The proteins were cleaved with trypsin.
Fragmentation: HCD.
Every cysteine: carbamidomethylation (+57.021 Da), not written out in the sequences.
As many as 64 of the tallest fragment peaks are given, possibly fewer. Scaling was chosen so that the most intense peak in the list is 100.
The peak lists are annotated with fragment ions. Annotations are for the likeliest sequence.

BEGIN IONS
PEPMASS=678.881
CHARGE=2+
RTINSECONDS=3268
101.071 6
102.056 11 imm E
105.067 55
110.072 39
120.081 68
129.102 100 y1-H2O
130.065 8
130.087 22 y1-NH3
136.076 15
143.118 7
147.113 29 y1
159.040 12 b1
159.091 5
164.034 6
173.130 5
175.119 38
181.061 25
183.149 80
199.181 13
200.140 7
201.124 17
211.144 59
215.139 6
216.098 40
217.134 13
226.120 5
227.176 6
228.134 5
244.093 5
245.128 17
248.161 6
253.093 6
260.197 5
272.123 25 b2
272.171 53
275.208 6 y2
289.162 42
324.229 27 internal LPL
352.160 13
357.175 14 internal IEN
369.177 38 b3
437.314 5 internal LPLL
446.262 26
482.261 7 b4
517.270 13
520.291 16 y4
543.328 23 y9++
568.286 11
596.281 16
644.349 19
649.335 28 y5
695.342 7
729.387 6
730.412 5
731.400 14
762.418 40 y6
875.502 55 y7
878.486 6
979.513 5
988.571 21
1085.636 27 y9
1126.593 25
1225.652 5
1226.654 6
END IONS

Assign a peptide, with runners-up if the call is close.
[+43.0058]-DLPLLIENMKK, 99%

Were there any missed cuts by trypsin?
Missed cleavage count: 1; located after K10.